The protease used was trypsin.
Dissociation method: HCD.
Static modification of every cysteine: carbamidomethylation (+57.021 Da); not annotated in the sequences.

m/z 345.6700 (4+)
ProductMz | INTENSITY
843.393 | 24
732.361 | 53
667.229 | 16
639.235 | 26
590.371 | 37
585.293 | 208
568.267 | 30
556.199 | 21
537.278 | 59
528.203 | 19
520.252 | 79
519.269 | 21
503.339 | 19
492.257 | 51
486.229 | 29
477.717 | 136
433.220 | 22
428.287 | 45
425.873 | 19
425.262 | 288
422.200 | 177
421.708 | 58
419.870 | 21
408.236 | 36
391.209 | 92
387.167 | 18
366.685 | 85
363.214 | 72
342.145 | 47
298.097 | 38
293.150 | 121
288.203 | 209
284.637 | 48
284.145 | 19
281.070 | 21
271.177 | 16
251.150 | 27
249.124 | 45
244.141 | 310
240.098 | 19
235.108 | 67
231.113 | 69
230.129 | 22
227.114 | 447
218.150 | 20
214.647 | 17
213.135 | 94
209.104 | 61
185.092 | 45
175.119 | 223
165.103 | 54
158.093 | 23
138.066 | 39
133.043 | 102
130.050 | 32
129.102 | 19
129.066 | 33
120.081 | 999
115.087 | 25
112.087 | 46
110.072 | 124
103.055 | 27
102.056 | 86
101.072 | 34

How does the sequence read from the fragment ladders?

The uncharged mass of the precursor at m/z 345.6700 (4+) is 1378.651 Da.

y ladder as read from the C-terminus, with water plus a proton (19.018) as the base:
y1 175.119: +156.101 = R
y2 288.203: +113.084 = L/I
y3 425.262: +137.059 = H
y4 585.293: +160.031 = C(+57.02)
y5 732.361: +147.068 = F
Whole peptide (MH+) minus the last y ion: 647.30 = a gap, left open

b series, N-terminal residue first, counted from a proton (1.007):
b2 244.141: +243.134 = a gap that could be D + K, or R + S
b3 391.209: +147.068 = F
b4 520.252: +129.043 = E

The complement of y 732.361 lies 128.05 from b 520.252: Q

Sequence with mass gaps: [243.134]FEQFCHLR. Each L may be isoleucine.

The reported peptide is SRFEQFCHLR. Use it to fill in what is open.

SR accounts for the 243.134 gap (calc. 243.133).
Calculated mass 1378.656 Da; observed 1378.651 Da.

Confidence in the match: good
Marked peaks: y1 (175.119); y2 (288.203); y3 (425.262); y3²⁺ (213.135); y4 (585.293); y4²⁺ (293.150); y5 (732.361); y5²⁺ (366.685); b2 (244.141); b3 (391.209); b4 (520.252); y1-NH3 (158.093); y2-NH3 (271.177); y3-NH3 (408.236); y4-NH3 (568.267); y4-NH3²⁺ (284.637); y6-NH3 (843.393); y6-NH3²⁺ (422.200); y7-H2O²⁺ (486.229); b2-NH3 (227.114); a3 (363.214); a4 (492.257); int HL (251.150); int CH (298.097); int RFE (433.220); Q immonium (101.072); E immonium (102.056); H immonium (110.072); R-NH3 immonium (112.087); F immonium (120.081); C(cam) immonium (133.043)